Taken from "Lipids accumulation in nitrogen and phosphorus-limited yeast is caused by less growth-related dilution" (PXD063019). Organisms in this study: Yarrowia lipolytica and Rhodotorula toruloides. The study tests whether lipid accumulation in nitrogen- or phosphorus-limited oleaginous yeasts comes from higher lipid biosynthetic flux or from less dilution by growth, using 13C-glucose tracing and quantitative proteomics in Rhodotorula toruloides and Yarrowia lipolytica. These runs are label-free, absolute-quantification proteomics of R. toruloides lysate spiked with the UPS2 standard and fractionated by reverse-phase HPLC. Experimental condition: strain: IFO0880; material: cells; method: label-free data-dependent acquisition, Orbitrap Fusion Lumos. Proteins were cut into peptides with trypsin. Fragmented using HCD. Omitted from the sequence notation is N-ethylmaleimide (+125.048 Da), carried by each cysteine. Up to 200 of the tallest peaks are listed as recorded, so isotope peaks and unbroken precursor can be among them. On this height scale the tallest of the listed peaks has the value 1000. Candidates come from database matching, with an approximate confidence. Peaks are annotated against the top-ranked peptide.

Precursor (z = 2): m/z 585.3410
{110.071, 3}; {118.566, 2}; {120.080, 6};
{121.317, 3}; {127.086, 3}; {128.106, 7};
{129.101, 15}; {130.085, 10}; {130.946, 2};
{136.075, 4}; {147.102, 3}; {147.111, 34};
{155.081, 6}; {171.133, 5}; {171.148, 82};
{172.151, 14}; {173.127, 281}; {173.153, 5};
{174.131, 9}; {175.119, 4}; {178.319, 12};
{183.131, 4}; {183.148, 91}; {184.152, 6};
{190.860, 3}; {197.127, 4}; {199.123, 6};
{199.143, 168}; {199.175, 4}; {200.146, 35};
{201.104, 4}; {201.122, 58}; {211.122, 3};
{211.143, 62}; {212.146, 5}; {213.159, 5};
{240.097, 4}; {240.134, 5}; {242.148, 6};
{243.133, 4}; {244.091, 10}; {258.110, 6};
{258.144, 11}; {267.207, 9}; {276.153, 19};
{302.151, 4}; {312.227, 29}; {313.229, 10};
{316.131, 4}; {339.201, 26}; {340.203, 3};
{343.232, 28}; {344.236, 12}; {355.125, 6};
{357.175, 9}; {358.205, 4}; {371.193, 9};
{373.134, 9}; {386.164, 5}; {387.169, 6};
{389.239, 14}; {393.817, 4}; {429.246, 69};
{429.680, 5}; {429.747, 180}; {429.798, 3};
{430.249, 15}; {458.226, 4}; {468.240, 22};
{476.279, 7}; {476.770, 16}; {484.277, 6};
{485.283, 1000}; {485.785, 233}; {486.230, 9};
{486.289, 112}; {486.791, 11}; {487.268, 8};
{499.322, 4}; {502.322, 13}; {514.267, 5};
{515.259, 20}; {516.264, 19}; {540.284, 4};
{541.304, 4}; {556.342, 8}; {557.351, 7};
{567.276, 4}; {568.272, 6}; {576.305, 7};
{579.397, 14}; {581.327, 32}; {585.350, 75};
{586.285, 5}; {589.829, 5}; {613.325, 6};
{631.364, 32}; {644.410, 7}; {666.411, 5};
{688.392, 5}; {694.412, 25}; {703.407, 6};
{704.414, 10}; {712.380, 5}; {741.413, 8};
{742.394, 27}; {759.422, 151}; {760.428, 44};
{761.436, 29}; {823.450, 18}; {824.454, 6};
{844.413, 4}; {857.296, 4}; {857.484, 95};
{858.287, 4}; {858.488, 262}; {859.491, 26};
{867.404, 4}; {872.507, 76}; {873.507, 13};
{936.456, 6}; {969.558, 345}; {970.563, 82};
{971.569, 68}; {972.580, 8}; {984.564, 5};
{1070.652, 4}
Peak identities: 147.11 y1 +K | 276.15 y2 +E | 389.24 y3 +I | 502.32 y4 +L | 631.36 y5 +E | 759.42 y6 +Q | 872.51 y7 +L | 969.56 y8 +P | 485.28 y8++ | 201.12 b2 +SI | 129.10 y1-H2O | 130.09 y1-NH3 | 258.14 y2-H2O | 741.41 y6-H2O | 742.39 y6-NH3 | 476.28 y8-H2O++ | 476.77 y8-NH3++ | 173.13 a2 | 183.15 internal IP-CO | 211.14 internal IP | 242.15 internal LQ | 243.13 internal EL | 339.20 internal PLQ | 371.19 internal LQE | 468.24 internal PLQE | 484.28 internal LQEL | 581.33 internal PLQEL | 694.41 internal PLQELI | 174.13 a2 iso1 | 184.15 internal IP-CO iso1 | 212.15 internal IP iso1 | 340.20 internal PLQ iso1 | 485.79 y8++ iso1 | 486.29 y8++ iso2 | 486.79 y8++ iso3 | 760.43 y6 iso1 | 761.44 y6 iso2 | 873.51 y7 iso1 | 970.56 y8 iso1 | 971.57 y8 iso2 | 972.58 y8 iso3
Peptide candidates:
- SIPLQELIEK, 99%
Modified residues: none
Molecular formula: C53H92N12O17
Precursor mass error: -2.5 ppm
Share of listed intensity explained: 66%
Cleavages seen: 8 of 9
Termini: one end was not made by the enzyme
Residues whose order the peaks leave open: S1-I2